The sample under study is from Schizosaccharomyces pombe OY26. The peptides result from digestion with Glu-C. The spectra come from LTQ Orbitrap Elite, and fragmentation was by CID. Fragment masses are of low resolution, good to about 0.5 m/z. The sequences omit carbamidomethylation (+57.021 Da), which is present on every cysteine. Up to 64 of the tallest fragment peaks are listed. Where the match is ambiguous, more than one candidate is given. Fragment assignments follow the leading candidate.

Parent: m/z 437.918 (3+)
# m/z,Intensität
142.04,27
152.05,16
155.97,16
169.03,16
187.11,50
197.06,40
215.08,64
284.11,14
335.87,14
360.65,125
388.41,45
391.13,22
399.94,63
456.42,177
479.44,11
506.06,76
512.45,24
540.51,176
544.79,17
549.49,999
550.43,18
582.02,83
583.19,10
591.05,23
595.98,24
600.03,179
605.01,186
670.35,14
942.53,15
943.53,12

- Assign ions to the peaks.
  y6 = 670.35; y8++ = 456.42; y9++ = 506.06; y10++ = 549.49; y11++ = 600.03; b2 = 215.08; y10-H2O++ = 540.51; y10-H2O+++ = 360.65; b2-H2O = 197.06; a2 = 187.11

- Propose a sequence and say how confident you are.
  {"LTSVIQSSRLAH": "confident"}

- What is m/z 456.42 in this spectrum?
  The signal at m/z 456.42 corresponds to y8++, namely the last 8 residues (IQSSRLAH), charge 2+.

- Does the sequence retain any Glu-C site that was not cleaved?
  Zero.

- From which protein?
  Large ribosomal subunit protein eL36A (rpl3601, Q92365), residues 88 to 99 (other genes whose proteins hold it: 1).

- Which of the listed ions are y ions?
  y6, y8, y9, y10 and y11.